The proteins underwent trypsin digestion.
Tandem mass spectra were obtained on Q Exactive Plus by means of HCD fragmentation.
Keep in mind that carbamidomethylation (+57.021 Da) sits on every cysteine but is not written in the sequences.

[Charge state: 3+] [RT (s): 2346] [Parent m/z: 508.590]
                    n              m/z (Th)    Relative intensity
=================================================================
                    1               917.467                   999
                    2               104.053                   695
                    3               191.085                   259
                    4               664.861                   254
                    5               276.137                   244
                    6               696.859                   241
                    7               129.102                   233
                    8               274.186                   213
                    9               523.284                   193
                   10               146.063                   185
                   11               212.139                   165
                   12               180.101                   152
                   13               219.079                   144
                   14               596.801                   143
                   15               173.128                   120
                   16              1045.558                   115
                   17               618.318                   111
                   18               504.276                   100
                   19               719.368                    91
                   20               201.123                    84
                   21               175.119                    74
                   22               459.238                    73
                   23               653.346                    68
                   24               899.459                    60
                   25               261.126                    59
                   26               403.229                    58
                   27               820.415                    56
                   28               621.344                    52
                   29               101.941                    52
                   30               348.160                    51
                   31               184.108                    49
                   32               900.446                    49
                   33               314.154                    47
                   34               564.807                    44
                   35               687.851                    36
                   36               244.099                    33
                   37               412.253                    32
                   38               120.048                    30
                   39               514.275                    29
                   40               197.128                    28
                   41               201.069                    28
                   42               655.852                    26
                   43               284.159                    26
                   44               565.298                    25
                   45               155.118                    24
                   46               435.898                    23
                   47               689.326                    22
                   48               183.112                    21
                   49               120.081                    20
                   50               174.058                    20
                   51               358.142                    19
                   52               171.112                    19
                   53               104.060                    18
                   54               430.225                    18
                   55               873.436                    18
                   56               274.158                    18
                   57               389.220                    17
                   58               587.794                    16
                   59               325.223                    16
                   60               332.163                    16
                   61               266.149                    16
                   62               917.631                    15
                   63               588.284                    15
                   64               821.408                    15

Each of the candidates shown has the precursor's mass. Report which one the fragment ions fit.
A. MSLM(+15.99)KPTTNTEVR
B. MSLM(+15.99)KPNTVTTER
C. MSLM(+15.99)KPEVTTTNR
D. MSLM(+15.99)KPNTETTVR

Option A: MSLM(+15.99)KPTTNTEVR. Ion matches (b and y): 16 for A, 11 for B, 11 for C and 12 for D.

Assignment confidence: near certain
Ions assigned: {"M immonium": 104.053, "internal-SL-CO": 173.128, "y(1)": 175.119, "internal-SL-H2O": 183.112, "a(2)": 191.085, "b(2)-H2O": 201.069, "internal-SL": 201.123, "b(2)": 219.079, "internal-LM(+15.99)": 261.126, "y(2)": 274.186, "internal-M(+15.99)K": 276.137, "b(3)-H2O": 314.154, "b(3)": 332.163, "internal-SLM(+15.99)": 348.160, "internal-LM(+15.99)K": 389.220, "y(3)": 403.229, "y(11)(3+)": 435.898, "y(8)(2+)": 459.238, "y(4)": 504.276, "y(9)-H2O(2+)": 514.275, "y(9)(2+)": 523.284, "y(10)-H2O(2+)": 587.794, "y(10)-NH3(2+)": 588.284, "y(10)(2+)": 596.801, "y(5)": 618.318, "y(11)-CH4SO(2+)": 621.344, "y(11)(2+)": 653.346, "y(12)-CH4SO(2+)": 664.861, "y(12)-H2O(2+)": 687.851, "y(12)(2+)": 696.859, "y(6)": 719.368, "y(7)": 820.415, "y(8)-H2O": 899.459, "y(8)-NH3": 900.446, "y(8)": 917.467, "y(9)": 1045.558}